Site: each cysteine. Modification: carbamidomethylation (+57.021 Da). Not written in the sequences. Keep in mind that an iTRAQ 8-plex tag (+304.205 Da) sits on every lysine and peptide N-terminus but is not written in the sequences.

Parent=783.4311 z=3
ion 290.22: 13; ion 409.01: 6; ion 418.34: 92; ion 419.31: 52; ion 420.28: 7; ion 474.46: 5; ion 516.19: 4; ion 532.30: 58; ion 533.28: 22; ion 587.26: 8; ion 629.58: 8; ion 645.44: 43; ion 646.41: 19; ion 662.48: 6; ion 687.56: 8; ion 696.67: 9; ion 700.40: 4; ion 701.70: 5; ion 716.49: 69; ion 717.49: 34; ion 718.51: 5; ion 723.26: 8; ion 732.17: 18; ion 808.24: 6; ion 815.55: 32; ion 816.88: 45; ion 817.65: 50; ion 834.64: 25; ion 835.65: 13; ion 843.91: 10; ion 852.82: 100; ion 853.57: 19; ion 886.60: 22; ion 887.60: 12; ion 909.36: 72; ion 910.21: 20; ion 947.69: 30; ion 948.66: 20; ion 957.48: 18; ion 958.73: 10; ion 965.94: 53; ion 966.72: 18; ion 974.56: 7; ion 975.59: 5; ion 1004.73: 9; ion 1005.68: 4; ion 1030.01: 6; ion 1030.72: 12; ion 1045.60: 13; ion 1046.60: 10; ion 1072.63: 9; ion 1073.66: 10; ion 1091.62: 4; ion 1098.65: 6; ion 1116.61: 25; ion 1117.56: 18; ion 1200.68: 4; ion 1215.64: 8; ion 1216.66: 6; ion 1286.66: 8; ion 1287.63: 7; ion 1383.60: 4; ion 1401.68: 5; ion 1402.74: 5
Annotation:
852.82  b15++
418.34  b1
909.36  b16++
716.49  y6
532.30  y4
965.94  b17++ or y19++
419.31  y3
816.88  b14++
645.44  y5
717.49  y6 iso1
815.55  y7
947.69  b6
834.64  b5
886.60  y8
533.28  y4 iso1
948.66  b6 iso1
646.41  y5 iso1
732.17  b12++
290.22  y2
835.65  b5 iso1
887.60  y8 iso1
1073.66  b8-H2O
843.91  y17++ or b15-H2O++
1072.63  y10
1004.73  b7
696.67  b11++
723.26  b12-H2O++
687.56  b11-H2O++
629.58  y12++
420.28  y3 iso1
662.48  b3
808.24  b14-H2O++
701.70  y14++
474.46  b6++
1402.74  y14 iso1
1401.68  y14
1200.68  y11
1005.68  b7 iso1
1091.62  b8
ID: LPFTALGSGQDAAVALLEDR - 99%
Error: +1.0 ppm; Backbone bonds with an ion: 16 of 19; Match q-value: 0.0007; Protein: Proteasome subunit beta type-10 (Psmb10, Q4KM35); Location: 161-180; Measured neutral mass: 2347.271 Da; Order taken from the database: P2-F3, T4-A5, D19-R20

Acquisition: The origin of the sample is Rattus rattus. Experimental condition: material: INS-1E insulinoma cells; strain: INS-1E. Proteins were digested with trypsin. These are CID spectra acquired on LTQ Orbitrap Velos. The fragment scans are low resolution (about ±0.5 m/z).